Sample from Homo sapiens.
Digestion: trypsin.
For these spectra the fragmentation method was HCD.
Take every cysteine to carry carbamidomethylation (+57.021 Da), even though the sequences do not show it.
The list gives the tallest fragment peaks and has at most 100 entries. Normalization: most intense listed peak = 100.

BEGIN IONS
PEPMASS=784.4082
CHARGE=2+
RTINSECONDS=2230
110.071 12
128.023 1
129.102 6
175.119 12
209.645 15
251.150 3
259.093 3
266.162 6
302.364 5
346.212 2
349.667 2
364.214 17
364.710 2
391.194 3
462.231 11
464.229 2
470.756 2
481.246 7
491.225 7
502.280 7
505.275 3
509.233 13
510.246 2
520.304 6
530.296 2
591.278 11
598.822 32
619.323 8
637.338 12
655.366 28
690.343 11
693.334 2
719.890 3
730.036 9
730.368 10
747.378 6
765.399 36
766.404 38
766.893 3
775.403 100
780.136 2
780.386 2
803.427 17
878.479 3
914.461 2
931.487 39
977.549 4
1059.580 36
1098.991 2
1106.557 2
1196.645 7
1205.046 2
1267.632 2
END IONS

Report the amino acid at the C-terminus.
Arginine, symbol R.

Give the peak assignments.
110.071 -> Imm-H, 175.119 -> y_1, 251.150 -> internal-LH, 259.093 -> b_2, 266.162 -> internal-HK, 391.194 -> y_3, 462.231 -> y_4, 491.225 -> b_4-H2O, 509.233 -> b_4, 530.296 -> y_9²⁺, 591.278 -> y_5, 598.822 -> y_10²⁺, 619.323 -> b_5-H2O, 637.338 -> b_5, 655.366 -> y_11²⁺, 690.343 -> y_6, 719.890 -> y_12²⁺, 747.378 -> b_6-H2O, 765.399 -> b_6, 775.403 -> precursor-H2O²⁺, 803.427 -> y_7, 878.479 -> b_7, 914.461 -> y_8-NH3, 931.487 -> y_8, 977.549 -> b_8, 1059.580 -> y_9, 1196.645 -> y_10

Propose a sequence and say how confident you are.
{"EELHKQLVEASER": "99%"}

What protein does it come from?
Serine/threonine-protein kinase MRCK beta (CDC42BPB, Q9Y5S2), residues 543 to 555.